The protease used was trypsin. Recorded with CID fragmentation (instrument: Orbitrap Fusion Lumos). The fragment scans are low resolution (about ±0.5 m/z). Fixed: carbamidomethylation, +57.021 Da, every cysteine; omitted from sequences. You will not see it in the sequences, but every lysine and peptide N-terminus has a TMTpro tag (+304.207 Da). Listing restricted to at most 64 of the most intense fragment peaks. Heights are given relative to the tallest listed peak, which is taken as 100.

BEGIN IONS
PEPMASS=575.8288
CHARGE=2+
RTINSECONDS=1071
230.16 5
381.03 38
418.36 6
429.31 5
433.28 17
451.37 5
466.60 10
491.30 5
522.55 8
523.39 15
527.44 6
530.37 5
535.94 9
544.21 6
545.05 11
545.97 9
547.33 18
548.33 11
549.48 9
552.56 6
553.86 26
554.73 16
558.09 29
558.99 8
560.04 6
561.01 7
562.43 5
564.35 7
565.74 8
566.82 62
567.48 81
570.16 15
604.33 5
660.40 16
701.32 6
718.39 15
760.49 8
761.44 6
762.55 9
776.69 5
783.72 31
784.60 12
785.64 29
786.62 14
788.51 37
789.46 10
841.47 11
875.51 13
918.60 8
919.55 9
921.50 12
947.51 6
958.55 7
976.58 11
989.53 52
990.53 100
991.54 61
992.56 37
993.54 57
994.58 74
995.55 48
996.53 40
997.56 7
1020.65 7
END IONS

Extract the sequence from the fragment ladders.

The 2+ precursor at m/z 575.8288 corresponds to a neutral mass of 1149.643 Da.

Stepping through the y ions from the C-terminus, beginning from water plus a proton (19.018):
y 491.30: +472.28 = a gap that this step does not resolve
y 604.33: +113.03 = L/I
y 718.39: +114.06 = N
What is left from the last y ion to MH+: 432.26 = Q with the terminal +304.21

b fragments, read from the N-terminus, starting with one proton (1.007):
b1 433.28: +432.27 = Q with the terminal +304.21
b2 547.33: +114.05 = N
b3 660.40: +113.07 = L/I
b4 788.51: +128.11 = Q
b5 875.51: +87.00 = S
b6 976.58: +101.07 = T
MH+ less water exceeds the last b ion by 156.06, corresponding to R

The match is QNLQSTR (calculated mass 1149.643 Da). Telling L from I takes more than these masses.

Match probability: 0.99
Peak labels: 566.82 precursor-H2O++ | 788.51 b4 | 547.33 b2 | 433.28 b1 | 660.40 b3 | 718.39 y6 | 875.51 b5 | 976.58 b6 | 789.46 b4 13C | 760.49 a4 | 958.55 b6-H2O | 701.32 y6-NH3 | 491.30 y4 | 604.33 y5 | 530.37 b2-NH3